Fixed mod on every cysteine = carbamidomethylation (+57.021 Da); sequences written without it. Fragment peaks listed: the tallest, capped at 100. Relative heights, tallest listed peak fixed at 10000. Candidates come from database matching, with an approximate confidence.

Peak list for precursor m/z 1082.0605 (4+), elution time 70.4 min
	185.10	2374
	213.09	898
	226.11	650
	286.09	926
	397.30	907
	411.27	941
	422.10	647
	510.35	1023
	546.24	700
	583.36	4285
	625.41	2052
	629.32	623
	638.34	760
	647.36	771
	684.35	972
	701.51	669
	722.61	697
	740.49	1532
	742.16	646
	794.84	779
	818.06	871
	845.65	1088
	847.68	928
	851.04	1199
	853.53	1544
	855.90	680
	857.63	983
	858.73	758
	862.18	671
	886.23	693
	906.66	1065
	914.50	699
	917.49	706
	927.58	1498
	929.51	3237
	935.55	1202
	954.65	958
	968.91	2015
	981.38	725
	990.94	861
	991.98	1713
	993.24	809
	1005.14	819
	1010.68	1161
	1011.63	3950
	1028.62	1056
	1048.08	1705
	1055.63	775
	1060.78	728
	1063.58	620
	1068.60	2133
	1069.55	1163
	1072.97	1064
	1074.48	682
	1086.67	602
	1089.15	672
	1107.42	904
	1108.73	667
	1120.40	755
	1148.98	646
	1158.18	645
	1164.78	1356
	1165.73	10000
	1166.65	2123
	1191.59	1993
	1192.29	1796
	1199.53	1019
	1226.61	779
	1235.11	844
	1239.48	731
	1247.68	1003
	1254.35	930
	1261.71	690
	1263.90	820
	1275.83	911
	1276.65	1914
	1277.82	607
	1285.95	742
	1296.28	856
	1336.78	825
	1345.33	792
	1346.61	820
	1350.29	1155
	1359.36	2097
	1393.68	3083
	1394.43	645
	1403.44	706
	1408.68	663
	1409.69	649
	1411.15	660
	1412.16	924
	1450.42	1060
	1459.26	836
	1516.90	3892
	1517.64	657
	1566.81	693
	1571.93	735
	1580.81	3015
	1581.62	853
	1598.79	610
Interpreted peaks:
185.10 y1
213.09 b2
397.30 b4
411.27 y3
510.35 b5
583.36 y11++
625.41 y5
647.36 y12++
740.49 y6
853.53 y7
857.63 b22+++
906.66 b23+++
927.58 b15++
954.65 y8
991.98 b16++
1011.63 y9
1048.08 b17++
1068.60 y10
1069.55 y10 isotope
1165.73 y11
1166.65 y11 isotope
1191.59 b20++
1235.11 b21++
1276.65 b22-H2O++ or y12-NH3
1296.28 y24-H2O++
1350.29 b23-H2O++
1359.36 b23++
1393.68 b24-H2O++
1408.68 y13
1409.69 y13 isotope
1450.42 b25-H2O++
1459.26 b25++
1516.90 b26++
1571.93 b27-H2O++
1580.81 b27++
Top hit: VLLALFCHEPCR(+10)PLHQLATDSTFSLDQPGGTLDLTLIR(+10) [firm]
Modified residues: a heavy SILAC label on R12 and a heavy SILAC label on R38
Precursor error: -2.8 ppm
Explained intensity: 54%
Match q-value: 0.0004
Order taken from the database: V1-L2, L3-A4, F6-H15, A18-D20, S24-L25, L34-T35

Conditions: Material from Homo sapiens was analysed. Experimental condition: strain: HEK293 Flp-In T-REx; material: whole cell lysate; medium: SILAC DMEM high glucose with 10% dialyzed FBS; time: 72 h after siRNA transfection; silac mix: TRABD siRNA versus non-targeting siRNA. enzyme=trypsin. These are HCD spectra acquired on Orbitrap Ascend. Expect fragment mass errors of up to 0.5 m/z.